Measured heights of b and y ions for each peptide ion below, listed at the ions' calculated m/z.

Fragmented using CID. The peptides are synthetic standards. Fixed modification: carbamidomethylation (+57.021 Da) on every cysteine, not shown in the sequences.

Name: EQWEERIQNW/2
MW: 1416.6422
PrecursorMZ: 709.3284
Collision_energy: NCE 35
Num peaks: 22
205.097 7 y1+
258.108 8 b2+
319.140 55 y2+
429.691 16 b6++
444.188 6 b3+
447.199 23 y3+
486.233 2 b7++
487.738 4 y7++
550.262 9 b8++
560.283 13 y4+
573.230 4 b4+
580.778 21 y8++
607.283 100 b9++
644.807 8 y9++
716.384 21 y5+
845.426 27 y6+
858.374 11 b6+
971.458 43 b7+
974.469 18 y7+
1099.517 54 b8+
1160.548 27 y8+
1213.560 13 b9+

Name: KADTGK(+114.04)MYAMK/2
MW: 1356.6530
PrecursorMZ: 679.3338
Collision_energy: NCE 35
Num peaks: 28
200.139 6 b2+
278.153 28 y2+
315.166 40 b3+
322.151 3 y5++
349.190 26 y3+
358.190 2 b6++
416.214 9 b4+
443.220 2 y6++
471.730 6 y7++
473.235 6 b5+
505.242 6 b8++
512.254 53 y4+
522.254 21 y8++
540.761 16 b9++
579.768 40 y9++
606.281 32 b10++
615.286 47 y10++
643.294 69 y5+
715.373 30 b6+
846.414 25 b7+
885.432 14 y6+
942.454 42 y7+
1009.477 46 b8+
1043.501 100 y8+
1080.514 75 b9+
1158.528 67 y9+
1211.555 86 b10+
1229.565 74 y10+

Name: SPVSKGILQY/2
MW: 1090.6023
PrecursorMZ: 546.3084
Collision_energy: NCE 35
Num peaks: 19
182.081 21 y1+
185.092 6 b2+
284.160 18 b3+
310.140 24 y2+
371.193 8 b4+
391.742 5 b8++
423.224 24 y3+
454.266 16 y8++
455.771 100 b9++
499.287 17 b5+
502.792 18 y9++
556.309 2 b6+
593.329 7 y5+
669.393 38 b7+
721.424 10 y6+
782.477 61 b8+
808.456 39 y7+
907.525 17 y8+
910.536 40 b9+

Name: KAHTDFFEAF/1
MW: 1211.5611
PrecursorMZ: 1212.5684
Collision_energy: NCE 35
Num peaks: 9
438.246 2 b4+
553.273 10 b5+
700.341 10 b6+
847.410 23 b7+
876.377 1 y7+
976.452 55 b8+
1013.436 37 y8+
1047.489 100 b9+
1084.473 13 y9+

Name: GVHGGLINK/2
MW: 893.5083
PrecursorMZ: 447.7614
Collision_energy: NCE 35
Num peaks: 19
147.113 3 y1+
204.603 2 b5++
244.166 2 y4++
261.156 7 y2+
294.156 10 b3+
317.687 1 b7++
351.178 5 b4+
369.716 100 y7++
374.240 3 y3+
374.709 2 b8++
408.199 3 b5+
419.251 24 y8++
487.324 2 y4+
521.283 3 b6+
544.345 8 y5+
601.367 28 y6+
634.367 8 b7+
738.426 4 y7+
748.410 7 b8+

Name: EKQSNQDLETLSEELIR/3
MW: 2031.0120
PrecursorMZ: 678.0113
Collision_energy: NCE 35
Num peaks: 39
258.145 1 b2+
288.203 13 y2+
294.143 1 b5++
330.190 1 y5++
358.172 1 b6++
386.203 2 b3+
401.287 11 y3+
415.686 3 b7++
430.248 3 y7++
472.228 10 b8++
473.235 11 b4+
480.772 8 y8++
530.330 21 y4+
536.749 9 b9++
545.293 4 y9++
587.278 25 b5+
601.835 12 y10++
643.815 44 b11++
659.372 63 y5+
687.331 6 b12++
715.337 8 b6+
723.378 6 y12++
746.404 100 y6+
751.852 18 b13++
780.399 11 y13++
816.373 19 b14++
823.915 5 y14++
830.364 7 b7+
859.488 16 y7+
872.915 31 b15++
887.945 5 y15++
929.457 21 b16++
943.448 8 b8+
951.992 1 y16++
960.536 12 y8+
1072.491 7 b9+
1089.579 6 y9+
1173.538 3 b10+
1202.663 3 y10+